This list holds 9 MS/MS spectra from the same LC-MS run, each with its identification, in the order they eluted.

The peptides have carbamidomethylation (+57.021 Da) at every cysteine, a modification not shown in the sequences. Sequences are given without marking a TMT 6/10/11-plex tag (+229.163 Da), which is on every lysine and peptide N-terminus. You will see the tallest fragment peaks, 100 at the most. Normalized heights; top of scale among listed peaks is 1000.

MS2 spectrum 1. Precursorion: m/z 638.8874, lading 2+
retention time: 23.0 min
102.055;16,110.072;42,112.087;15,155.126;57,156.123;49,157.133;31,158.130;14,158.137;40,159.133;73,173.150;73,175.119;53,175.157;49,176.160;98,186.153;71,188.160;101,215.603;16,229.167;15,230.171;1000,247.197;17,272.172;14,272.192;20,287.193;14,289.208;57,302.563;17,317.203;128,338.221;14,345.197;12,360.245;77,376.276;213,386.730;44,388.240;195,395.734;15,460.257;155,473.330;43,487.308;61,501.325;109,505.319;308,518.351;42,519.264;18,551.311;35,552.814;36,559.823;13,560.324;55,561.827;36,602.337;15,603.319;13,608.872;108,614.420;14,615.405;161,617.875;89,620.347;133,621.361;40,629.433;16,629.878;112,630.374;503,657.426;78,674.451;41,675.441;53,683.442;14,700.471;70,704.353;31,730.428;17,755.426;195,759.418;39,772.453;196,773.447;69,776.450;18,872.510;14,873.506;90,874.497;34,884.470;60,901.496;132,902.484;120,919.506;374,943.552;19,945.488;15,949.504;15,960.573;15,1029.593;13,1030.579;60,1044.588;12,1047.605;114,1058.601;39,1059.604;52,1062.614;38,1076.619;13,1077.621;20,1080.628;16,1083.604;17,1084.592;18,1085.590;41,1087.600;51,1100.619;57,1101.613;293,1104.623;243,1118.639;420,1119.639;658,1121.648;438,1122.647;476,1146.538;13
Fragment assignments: 102.055 imm E, 112.087 imm R-NH3, 230.171 tag ion, 289.208 a1, 317.203 b1, 360.245 a2, 376.276 y1, 386.730 b5++, 388.240 b2, 473.330 a3, 487.308 y2-H2O, 501.325 b3, 505.319 y2, 602.337 y3-H2O, 603.319 y3-NH3, 620.347 y3, 629.433 a4, 629.878 precursor-H2O++, 630.374 precursor-NH3++, 657.426 b4, 755.426 b5-NH3, 759.418 y4-NH3, 772.453 b5, 776.450 y4, 872.510 y5-NH3, 873.506 a6, 884.470 b6-NH3, 901.496 b6, 943.552 y6-NH3, 960.573 y6
Top candidate: SALRDEK
Probability correct: 0.99
Chemical formula: C49[13C]8H99N13[15N]2O17

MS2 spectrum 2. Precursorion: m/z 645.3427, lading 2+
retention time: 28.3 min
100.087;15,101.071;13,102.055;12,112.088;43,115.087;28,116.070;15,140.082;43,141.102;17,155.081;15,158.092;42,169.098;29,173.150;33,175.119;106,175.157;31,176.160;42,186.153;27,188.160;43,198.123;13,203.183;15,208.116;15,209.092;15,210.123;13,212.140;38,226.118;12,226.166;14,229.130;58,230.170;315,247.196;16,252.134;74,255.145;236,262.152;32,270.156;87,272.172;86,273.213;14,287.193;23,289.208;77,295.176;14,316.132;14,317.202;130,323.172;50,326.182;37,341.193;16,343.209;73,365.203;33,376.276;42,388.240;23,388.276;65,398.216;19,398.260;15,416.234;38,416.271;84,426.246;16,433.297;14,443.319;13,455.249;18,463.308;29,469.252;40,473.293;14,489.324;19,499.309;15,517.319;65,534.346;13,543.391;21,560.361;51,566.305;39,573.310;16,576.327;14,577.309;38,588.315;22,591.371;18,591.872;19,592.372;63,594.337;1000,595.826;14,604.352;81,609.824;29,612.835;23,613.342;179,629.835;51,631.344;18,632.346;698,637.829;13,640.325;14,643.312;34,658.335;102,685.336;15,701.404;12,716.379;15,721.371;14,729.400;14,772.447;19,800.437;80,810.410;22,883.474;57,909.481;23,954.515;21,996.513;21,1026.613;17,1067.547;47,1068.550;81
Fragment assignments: 112.088 imm R-NH3, 158.092 y1-NH3, 175.119 y1, 230.170 tag ion, 255.145 y2-NH3, 272.172 y2, 289.208 a1, 316.132 PAM[+15.9949] internal, 317.202 b1, 326.182 y3-NH3, 343.209 y3, 388.276 a2, 398.260 b2-H2O, 416.271 b2, 426.246 y4-CH4SO, 489.324 a3, 499.309 b3-H2O, 517.319 b3, 594.337 y6-CH4SO, 604.352 a4, 613.342 precursor-CH4SO++, 632.346 b4, 658.335 y6, 701.404 a5, 729.400 b5, 772.447 a6, 800.437 b6, 810.410 y8-CH4SO, 883.474 b7-CH4SO, 909.481 y9-CH4SO, 954.515 b8-CH4SO
Top candidate: SVTDPAM[+15.9949]APR
Probability correct: 0.99
Chemical formula: C51[13C]4H93N14[15N]O18S

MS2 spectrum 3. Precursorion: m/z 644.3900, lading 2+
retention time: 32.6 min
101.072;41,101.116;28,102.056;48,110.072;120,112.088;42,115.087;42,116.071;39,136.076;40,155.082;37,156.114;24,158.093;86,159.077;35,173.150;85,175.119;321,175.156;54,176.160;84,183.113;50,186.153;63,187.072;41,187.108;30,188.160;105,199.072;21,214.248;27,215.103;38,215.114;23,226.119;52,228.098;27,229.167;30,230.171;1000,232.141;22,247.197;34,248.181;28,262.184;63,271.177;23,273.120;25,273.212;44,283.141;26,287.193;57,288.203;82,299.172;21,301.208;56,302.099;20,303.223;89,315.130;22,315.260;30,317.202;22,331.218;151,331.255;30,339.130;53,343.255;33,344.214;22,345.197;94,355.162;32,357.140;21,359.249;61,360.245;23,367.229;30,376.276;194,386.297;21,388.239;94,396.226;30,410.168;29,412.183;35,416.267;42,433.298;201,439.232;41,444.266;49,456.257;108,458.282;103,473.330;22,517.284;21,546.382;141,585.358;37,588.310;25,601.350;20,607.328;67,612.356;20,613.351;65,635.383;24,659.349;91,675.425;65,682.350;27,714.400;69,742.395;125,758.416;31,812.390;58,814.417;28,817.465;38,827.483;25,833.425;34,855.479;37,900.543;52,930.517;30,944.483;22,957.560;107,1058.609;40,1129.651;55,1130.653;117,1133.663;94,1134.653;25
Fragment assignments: 101.072 imm Q, 102.056 imm E, 230.171 tag ion, 283.141 GPQ internal, 303.223 a1, 331.218 b1, 355.162 PQE internal, 359.249 y1-NH3, 360.245 a2, 376.276 y1, 388.239 b2, 412.183 GPQE internal, 416.267 y2-NH3, 433.298 y2, 546.382 y3, 585.358 a4, 613.351 b4, 635.383 precursor-H2O++, 675.425 y4, 714.400 a5, 742.395 b5, 827.483 a6, 855.479 b6, 900.543 y6, 957.560 y7
Top candidate: TGPQELGK
Probability correct: 0.99
Chemical formula: C51[13C]8H100N12[15N]2O17

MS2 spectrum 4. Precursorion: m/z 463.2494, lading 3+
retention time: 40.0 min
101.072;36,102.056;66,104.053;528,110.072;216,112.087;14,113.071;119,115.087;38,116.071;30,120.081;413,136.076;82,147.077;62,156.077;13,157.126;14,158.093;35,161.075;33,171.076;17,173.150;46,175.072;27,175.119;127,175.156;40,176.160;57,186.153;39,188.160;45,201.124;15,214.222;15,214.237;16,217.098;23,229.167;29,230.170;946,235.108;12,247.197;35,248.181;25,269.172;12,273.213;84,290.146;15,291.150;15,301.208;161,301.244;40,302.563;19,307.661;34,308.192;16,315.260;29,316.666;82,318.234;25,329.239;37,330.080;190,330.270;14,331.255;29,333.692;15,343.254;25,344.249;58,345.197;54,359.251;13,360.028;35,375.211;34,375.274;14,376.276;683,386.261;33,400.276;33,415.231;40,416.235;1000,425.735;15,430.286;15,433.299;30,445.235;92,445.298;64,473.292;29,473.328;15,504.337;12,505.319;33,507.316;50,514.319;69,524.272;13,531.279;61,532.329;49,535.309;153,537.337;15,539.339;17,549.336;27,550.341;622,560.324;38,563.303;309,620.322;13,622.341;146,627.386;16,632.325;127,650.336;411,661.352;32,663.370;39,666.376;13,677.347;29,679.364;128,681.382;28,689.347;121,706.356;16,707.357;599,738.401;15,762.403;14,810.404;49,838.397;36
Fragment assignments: 104.053 imm M, 120.081 imm F, 147.077 SS-CO internal, 175.072 SS internal, 217.098 FS-H2O internal, 230.170 tag ion, 235.108 FS internal, 273.213 a1, 301.208 b1, 359.251 y1-NH3, 376.276 y1, 416.235 b2, 445.298 y2-H2O, 532.329 y3-H2O, 535.309 a3, 550.341 y3, 563.303 b3, 622.341 a4, 632.325 b4-H2O, 650.336 b4, 663.370 y4-H2O, 679.364 a5, 681.382 y4, 689.347 b5-H2O, 707.357 b5, 738.401 y5, 810.404 a6, 838.397 b6
Top candidate: ADFSGMSSK
Probability correct: 0.99
Chemical formula: C54[13C]8H100N12[15N]2O19S

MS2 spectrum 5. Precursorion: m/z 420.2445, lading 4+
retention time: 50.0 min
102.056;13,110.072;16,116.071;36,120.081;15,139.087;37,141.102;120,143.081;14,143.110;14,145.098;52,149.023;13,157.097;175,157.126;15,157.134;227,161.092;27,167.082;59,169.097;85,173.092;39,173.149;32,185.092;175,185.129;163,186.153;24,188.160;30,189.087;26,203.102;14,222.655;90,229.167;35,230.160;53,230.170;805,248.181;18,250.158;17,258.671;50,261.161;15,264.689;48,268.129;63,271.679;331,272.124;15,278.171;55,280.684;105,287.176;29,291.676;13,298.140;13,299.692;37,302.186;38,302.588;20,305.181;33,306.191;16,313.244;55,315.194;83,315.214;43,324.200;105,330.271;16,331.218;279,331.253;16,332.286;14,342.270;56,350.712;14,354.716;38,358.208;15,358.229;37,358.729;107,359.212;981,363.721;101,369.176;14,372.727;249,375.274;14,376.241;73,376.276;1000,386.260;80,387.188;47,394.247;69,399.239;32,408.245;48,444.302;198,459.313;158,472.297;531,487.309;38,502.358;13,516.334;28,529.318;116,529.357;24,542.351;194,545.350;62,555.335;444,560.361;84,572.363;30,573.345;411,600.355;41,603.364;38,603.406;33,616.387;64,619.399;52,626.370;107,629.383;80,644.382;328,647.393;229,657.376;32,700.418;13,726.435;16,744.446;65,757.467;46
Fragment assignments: 102.056 imm E, 230.170 tag ion, 331.218 a1, 359.212 b1, 372.727 y5-NH3++, 376.276 y1, 444.302 a2, 472.297 b2, 572.363 a3, 600.355 b3, 603.406 y3, 629.383 a4, 657.376 b4, 744.446 y5-NH3
Top candidate: EIQGLM[+15.9949]SALNK
Probability correct: 0.90
Chemical formula: C67[13C]8H130N16[15N]2O22S

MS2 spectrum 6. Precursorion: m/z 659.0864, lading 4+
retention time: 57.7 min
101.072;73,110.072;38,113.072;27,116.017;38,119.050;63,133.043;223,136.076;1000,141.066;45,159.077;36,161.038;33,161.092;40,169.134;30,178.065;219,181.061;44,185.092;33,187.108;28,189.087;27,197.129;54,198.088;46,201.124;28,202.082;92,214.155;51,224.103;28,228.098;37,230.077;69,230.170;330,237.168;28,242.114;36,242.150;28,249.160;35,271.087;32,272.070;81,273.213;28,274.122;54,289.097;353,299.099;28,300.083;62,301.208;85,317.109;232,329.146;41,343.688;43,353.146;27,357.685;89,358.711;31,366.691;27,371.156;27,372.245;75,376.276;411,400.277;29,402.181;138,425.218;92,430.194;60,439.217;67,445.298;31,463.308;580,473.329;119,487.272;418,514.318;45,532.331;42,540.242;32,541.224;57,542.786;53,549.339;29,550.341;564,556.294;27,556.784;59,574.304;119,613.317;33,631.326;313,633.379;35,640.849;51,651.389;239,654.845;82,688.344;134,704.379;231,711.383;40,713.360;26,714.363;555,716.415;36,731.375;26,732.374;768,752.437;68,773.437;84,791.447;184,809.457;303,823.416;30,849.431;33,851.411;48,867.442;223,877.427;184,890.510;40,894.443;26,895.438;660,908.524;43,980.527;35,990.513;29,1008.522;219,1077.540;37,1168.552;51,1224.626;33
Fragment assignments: 101.072 imm Q, 133.043 imm C(cam), 136.076 imm Y, 141.066 GT-H2O internal, 159.077 GT internal, 161.092 TS-CO internal, 189.087 TS internal, 201.124 LS internal, 202.082 SN internal, 214.155 QL-CO internal, 230.077 ND internal, 230.170 tag ion, 242.150 QL internal, 273.213 a1, 274.122 IC internal, 289.097 CQ internal, 299.099 SND-H2O internal, 301.208 b1, 317.109 SND internal, 329.146 NDV internal, 372.245 b2, 376.276 y1, 402.181 ICQ internal, 430.194 LSND internal, 445.298 y2-H2O, 463.308 y2, 487.272 b3, 532.331 y3-H2O, 550.341 y3, 556.294 b4-H2O, 574.304 b4, 613.317 b5-H2O, 631.326 b5, 633.379 y4-H2O, 651.389 y4, 704.379 a6, 714.363 b6-H2O, 732.374 b6, 752.437 y5, 791.447 y6-H2O, 809.457 y6, 867.442 a7, 877.427 b7-H2O, 890.510 y7-H2O, 895.438 b7, 908.524 y7, 980.527 a8, 990.513 b8-H2O, 1008.522 b8, 1168.552 b9, 1224.626 y10
Top candidate: AADSGTYICQLSNDVGTTSSK
Probability correct: 0.99
Chemical formula: C104[13C]8H183N27[15N]2O41S

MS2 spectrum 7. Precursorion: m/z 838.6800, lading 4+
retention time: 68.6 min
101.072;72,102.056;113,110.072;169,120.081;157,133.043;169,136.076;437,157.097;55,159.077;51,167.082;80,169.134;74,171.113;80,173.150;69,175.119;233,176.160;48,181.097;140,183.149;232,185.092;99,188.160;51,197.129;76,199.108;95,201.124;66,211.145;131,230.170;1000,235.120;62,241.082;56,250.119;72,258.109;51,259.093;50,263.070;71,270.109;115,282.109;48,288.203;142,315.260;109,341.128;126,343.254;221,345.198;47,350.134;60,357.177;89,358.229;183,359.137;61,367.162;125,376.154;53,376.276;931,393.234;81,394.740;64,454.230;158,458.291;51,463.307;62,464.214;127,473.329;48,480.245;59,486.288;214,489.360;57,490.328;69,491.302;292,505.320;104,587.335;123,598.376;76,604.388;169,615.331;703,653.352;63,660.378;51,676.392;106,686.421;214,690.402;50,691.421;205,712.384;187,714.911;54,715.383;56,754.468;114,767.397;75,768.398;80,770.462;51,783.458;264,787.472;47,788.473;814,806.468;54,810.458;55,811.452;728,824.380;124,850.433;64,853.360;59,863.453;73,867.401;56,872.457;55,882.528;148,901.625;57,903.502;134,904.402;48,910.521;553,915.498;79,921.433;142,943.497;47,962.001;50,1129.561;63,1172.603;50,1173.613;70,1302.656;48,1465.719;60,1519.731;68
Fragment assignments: 101.072 imm Q, 102.056 imm E, 133.043 imm C(cam), 230.170 tag ion, 258.109 AAD internal, 270.109 PGD internal, 341.128 PTC-H2O internal, 358.229 b1, 359.137 PTC internal, 367.162 PPGD internal, 376.154 DLM[+15.9949] internal, 376.276 y1, 394.740 y5++, 454.230 QEPV internal, 458.291 a2, 464.214 PPPGD internal, 480.245 PPGDL internal, 486.288 b2, 491.302 y2, 587.335 a3, 604.388 y3, 615.331 b3, 691.421 y4, 712.384 b4, 770.462 y5-H2O, 783.458 a5, 788.473 y5, 811.452 b5, 882.528 a6, 903.502 y6, 910.521 b6
Top candidate: QQEPVVPTCPPPGDLSAADLM[+15.9949]DPSLDK
Probability correct: 0.90
Chemical formula: C139[13C]8H237N33[15N]2O49S2
Looks chimeric with: DLAVEDAGEYLCVCGQEK, 3+, precursor 838.75. Ions: 505.320 y2, 690.402 y4, 850.433 y5, 872.457 b6, 943.497 b7, 1129.561 b9

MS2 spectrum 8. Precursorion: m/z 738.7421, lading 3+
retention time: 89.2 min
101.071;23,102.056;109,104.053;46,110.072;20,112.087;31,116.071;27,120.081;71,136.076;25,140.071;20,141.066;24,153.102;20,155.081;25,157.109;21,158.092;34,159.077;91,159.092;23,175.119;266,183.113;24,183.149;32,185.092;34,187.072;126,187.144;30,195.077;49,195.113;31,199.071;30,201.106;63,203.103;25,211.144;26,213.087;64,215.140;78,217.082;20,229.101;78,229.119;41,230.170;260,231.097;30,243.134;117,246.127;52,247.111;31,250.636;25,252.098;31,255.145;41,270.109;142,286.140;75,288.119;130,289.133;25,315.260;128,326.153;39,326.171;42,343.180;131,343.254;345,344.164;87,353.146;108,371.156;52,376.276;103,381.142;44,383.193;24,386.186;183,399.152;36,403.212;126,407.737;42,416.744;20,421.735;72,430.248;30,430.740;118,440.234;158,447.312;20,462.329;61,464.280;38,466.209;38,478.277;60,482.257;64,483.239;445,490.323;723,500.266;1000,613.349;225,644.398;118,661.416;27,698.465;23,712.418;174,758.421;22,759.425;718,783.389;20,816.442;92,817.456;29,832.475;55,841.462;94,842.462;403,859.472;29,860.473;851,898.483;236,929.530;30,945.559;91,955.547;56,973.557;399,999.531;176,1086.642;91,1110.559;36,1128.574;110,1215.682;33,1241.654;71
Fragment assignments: 102.056 imm E, 104.053 imm M, 112.087 imm R-NH3, 120.081 imm F, 141.066 TG-H2O internal, 155.081 PG internal, 157.109 y1-H2O, 158.092 y1-NH3, 159.077 TG internal, 175.119 y1, 183.149 IP-CO internal, 187.072 GE internal, 187.144 TI-CO internal, 195.113 PP internal, 199.071 DT-H2O internal, 201.106 PM-CO internal, 203.103 ET-CO internal, 211.144 IP internal, 213.087 ET-H2O internal, 215.140 TI internal, 217.082 DT internal, 229.101 PM internal, 229.119 EV internal, 230.170 tag ion, 231.097 ET internal, 243.134 LE internal, 250.636 y4++, 270.109 PGD internal, 286.140 GEV internal, 288.119 ETG internal, 289.133 y2-NH3, 315.260 a1, 326.153 PPM internal, 343.254 b1, 371.156 PGDT internal, 386.186 y3-NH3, 403.212 y3, 462.329 a2, 482.257 y4-H2O, 483.239 y4-NH3, 490.323 b2, 500.266 y4, 613.349 y5, 644.398 b4, 712.418 y6, 759.425 b5, 832.475 a6, 841.462 y7, 842.462 b6-H2O, 860.473 b6, 898.483 y8, 945.559 a7, 955.547 b7-H2O, 973.557 b7, 999.531 y9, 1086.642 b8, 1110.559 y10-H2O, 1128.574 y10, 1215.682 b9, 1241.654 y11
Top candidate: IFPGDTILETGEVIPPMR
Probability correct: 0.99
Chemical formula: C98[13C]4H165N22[15N]O29S

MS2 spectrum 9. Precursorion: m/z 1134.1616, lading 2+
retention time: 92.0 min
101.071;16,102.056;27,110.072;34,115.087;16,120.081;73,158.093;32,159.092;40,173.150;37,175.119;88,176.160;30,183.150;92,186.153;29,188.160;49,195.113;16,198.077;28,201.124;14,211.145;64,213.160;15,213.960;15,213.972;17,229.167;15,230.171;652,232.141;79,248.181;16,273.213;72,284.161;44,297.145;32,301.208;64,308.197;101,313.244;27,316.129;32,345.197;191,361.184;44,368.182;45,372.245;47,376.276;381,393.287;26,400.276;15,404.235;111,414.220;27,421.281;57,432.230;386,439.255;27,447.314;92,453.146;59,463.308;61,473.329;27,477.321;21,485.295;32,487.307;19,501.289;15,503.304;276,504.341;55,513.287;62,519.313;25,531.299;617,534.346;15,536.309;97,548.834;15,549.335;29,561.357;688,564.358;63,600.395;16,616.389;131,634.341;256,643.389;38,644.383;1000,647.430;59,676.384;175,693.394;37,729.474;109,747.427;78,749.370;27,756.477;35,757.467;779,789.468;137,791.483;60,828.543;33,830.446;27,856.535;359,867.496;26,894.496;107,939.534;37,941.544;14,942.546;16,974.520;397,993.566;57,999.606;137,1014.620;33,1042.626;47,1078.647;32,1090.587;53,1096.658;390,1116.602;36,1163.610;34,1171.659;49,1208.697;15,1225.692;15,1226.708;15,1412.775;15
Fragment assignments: 102.056 imm E, 159.092 imm W, 183.150 PI-CO internal, 195.113 PP internal, 211.145 PI internal, 213.160 VL internal, 230.171 tag ion, 308.197 PPI internal, 316.129 WE internal, 345.197 b1, 376.276 y1, 404.235 a2, 414.220 b2-H2O, 421.281 PPII internal, 432.230 b2, 439.255 PIID internal, 447.314 y2, 487.307 y3-NH3, 503.304 a3, 513.287 b3-H2O, 531.299 b3, 536.309 PPIID internal, 548.834 y9++, 561.357 y4, 616.389 a4, 644.383 b4, 676.384 y5, 729.474 a5, 757.467 b5, 789.468 y6, 828.543 a6, 856.535 b6, 999.606 y8, 1078.647 y9-H2O, 1096.658 y9, 1171.659 b8, 1225.692 y10
Top candidate: DSVLLVWEPPIIDGGAK
Probability correct: 0.99
Chemical formula: C100[13C]8H173N21[15N]2O29

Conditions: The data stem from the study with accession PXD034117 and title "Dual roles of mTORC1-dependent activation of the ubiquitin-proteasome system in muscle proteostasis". Source organism: Mus musculus. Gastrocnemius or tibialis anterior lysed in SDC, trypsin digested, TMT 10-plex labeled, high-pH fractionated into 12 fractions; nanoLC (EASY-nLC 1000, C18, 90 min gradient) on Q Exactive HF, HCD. Recorded for this sample: material: skeletal muscle. Protein cleavage by trypsin. The data come from Q Exactive HF.